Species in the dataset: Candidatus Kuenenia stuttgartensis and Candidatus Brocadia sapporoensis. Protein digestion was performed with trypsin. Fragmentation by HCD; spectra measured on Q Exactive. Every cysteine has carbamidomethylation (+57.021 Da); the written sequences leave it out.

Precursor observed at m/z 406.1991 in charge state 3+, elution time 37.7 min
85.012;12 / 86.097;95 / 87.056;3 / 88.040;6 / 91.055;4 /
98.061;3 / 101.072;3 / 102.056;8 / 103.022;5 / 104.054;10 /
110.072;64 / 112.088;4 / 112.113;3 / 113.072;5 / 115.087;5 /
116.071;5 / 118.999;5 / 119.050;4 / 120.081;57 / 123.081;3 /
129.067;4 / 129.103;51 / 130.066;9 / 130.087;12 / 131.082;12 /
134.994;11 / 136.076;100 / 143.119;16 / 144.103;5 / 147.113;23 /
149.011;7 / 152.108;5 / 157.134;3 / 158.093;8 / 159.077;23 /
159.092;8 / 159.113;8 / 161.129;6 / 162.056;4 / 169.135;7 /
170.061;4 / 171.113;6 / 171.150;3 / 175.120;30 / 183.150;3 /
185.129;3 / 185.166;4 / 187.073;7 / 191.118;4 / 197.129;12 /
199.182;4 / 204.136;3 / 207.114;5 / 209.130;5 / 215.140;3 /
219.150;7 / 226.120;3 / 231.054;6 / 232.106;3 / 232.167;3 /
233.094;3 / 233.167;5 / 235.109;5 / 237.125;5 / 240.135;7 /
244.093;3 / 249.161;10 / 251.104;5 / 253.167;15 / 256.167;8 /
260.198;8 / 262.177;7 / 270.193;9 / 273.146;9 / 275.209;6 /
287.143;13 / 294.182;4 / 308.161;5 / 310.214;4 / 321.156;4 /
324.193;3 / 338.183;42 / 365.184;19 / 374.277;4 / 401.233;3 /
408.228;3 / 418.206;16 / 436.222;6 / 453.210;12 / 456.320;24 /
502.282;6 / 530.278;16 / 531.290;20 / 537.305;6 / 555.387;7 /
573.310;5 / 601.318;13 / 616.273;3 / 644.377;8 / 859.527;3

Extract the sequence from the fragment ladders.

The precursor ion (m/z 406.1991, charge 3+) has a neutral mass of 1215.575 Da.

The y-ion series, read from the C-terminus, with a start of 19.018 (water plus a proton):
y1 175.120: +156.102 = R
y2 338.183: +163.063 = Y
y3 453.210: +115.027 = D
y4 616.273: +163.063 = Y
Last y ion to whole peptide (MH+): 600.31 = an unassigned stretch

Series: b; read from: N-terminus; start: a proton (1.007):
b2 270.193: +269.186 = possibly L/I + R (order not shown)
b3 401.233: +131.040 = M
b4 530.278: +129.045 = E
b5 601.318: +71.040 = A

The steps fix <269.186>MEAYDYR, where a mass stands for residues that they leave open.

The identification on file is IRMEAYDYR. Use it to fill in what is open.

Gap 269.186 -> IR (269.185)
Calculated mass 1215.571 Da; observed 1215.575 Da.

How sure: almost certain
Peak identities:
| m/z | ion |
|---|---|
| 86.097 | imm(L/I) |
| 88.040 | imm(D) |
| 102.056 | imm(E) |
| 104.054 | imm(M) |
| 112.088 | imm(R-NH3) |
| 136.076 | imm(Y) |
| 158.093 | y1-NH3+ |
| 175.120 | y1+ |
| 253.167 | b2-NH3+ |
| 270.193 | b2+ |
| 321.156 | y2-NH3+ |
| 338.183 | y2+ |
| 401.233 | b3+ |
| 453.210 | y3+ |
| 502.282 | a4+ |
| 530.278 | b4+ |
| 601.318 | b5+ |
| 616.273 | y4+ |